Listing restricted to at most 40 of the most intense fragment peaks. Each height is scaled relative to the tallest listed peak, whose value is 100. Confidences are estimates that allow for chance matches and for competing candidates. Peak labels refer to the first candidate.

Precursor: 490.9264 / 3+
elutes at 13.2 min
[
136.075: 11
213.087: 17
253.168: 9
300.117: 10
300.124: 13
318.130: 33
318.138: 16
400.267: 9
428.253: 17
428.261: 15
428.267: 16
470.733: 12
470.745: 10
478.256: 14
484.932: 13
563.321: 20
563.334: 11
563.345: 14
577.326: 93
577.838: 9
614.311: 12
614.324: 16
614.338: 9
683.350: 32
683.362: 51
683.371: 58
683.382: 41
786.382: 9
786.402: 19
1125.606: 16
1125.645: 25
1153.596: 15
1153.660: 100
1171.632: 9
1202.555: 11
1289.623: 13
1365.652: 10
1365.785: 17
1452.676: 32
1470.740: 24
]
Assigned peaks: 213.087 is int PD; 253.168 is b2-NH3+; 300.117 is y3-H2O+; 318.130 is y3+; 478.256 is b9++; 484.932 is prec-H2O+++; 577.326 is b11++; 614.324 is b5+; 683.362 is b13++; 786.402 is y8+; 1125.645 is a11+; 1153.660 is b11+
Match: IRSQEAGGRVVPDS (90%)
Mods: none | Molecular formula: C60H103N21O22 | Theoretical neutral mass: 1469.7587 Da | Mass error: -0.9 ppm | Matched intensity: 45% | Bond coverage: 5 of 13 | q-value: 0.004 | Residues the ladder does not order: I1-E5, G7-R9, P12-D13

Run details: The sample was prepared from Homo sapiens. Recorded for this sample: run type: fraction series; strain: IHW09043; material: HLA-homozygous B lymphoblastoid cells; medium: RPMI with 15% fetal bovine serum and sodium pyruvate; extract: HLA-DQ-bound peptides (SPVL3 antibody affinity eluate); fraction: RP-HPLC fraction 16. The experiment did not involve protease digestion of the sample. Measured on TripleTOF 5600.